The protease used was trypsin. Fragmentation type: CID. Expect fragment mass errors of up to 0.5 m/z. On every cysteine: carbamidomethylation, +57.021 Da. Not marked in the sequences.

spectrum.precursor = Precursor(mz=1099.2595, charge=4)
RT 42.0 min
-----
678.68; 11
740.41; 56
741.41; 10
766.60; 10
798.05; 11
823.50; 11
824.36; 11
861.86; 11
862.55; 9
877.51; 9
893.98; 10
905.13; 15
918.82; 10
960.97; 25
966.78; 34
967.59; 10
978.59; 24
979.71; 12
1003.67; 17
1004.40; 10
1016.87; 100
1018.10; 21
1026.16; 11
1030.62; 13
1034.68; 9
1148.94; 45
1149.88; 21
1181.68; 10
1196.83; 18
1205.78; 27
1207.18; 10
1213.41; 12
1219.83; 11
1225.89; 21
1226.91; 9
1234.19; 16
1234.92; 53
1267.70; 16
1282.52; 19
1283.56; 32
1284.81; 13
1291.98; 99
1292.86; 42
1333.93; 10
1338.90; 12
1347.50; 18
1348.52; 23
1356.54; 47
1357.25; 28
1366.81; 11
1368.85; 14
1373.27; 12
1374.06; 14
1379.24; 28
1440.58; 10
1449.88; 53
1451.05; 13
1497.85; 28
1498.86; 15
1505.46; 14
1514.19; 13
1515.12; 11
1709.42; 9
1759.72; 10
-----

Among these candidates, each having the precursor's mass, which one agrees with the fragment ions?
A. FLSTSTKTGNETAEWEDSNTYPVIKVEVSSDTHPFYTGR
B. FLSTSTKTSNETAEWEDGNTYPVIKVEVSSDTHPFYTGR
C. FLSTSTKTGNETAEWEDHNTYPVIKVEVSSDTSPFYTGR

Which one? B, FLSTSTKTSNETAEWEDGNTYPVIKVEVSSDTHPFYTGR. Matched b and y ion counts: 18 for A, 25 for B and 6 for C.

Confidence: 0.99
Peak assignments:
m/z 740.41: y6
m/z 741.41: y6 M+1
m/z 798.05: y14++
m/z 823.50: y22+++
m/z 861.86: y23+++ or y15++
m/z 877.51: y7
m/z 918.82: y16++
m/z 966.78: y25+++
m/z 978.59: y8
m/z 979.71: y8 M+1
m/z 1016.87: y18++
m/z 1148.94: y20++
m/z 1196.83: b11 or y21-H2O++
m/z 1205.78: y21++
m/z 1234.19: y22++
m/z 1267.70: y11
m/z 1291.98: y23++
m/z 1356.54: y24++
m/z 1366.81: y12
m/z 1368.85: b13
m/z 1497.85: b14
m/z 1498.86: b14 M+1
m/z 1759.72: b32++